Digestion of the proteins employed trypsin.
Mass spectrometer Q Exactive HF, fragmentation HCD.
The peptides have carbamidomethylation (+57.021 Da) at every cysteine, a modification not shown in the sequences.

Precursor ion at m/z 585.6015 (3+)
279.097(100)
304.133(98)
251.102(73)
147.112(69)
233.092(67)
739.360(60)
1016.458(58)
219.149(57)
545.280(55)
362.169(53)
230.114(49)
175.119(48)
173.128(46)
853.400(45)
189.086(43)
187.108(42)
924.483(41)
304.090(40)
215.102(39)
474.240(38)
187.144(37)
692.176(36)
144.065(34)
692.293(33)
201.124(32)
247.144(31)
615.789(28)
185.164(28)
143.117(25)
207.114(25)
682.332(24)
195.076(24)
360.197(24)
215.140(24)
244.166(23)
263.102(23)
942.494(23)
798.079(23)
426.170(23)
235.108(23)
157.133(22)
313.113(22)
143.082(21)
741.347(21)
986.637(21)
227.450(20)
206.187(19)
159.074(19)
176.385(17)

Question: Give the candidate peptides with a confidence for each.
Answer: YDFVDVYNGHANGQR, 0.99

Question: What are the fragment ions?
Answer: 279.097 [b2+]; 251.102 [a2+]; 739.360 [y7+]; 1016.458 [y9+]; 545.280 [y5+]; 362.169 [internal DFV]; 175.119 [y1+]; 853.400 [y8+]; 474.240 [y4+]; 615.789 [y11++]; 682.332 [y6+]; 360.197 [y3+]; 426.170 [b3+]

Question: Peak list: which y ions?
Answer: y1, y3, y4, y5, y6, y7, y8, y9 and y11.

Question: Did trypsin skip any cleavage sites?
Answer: Zero missed sites.

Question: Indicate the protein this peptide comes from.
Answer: Procollagen C-endopeptidase enhancer 2 (PCOLCE2, Q1RMV2), residues 88 to 102.

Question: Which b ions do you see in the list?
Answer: b2 and b3.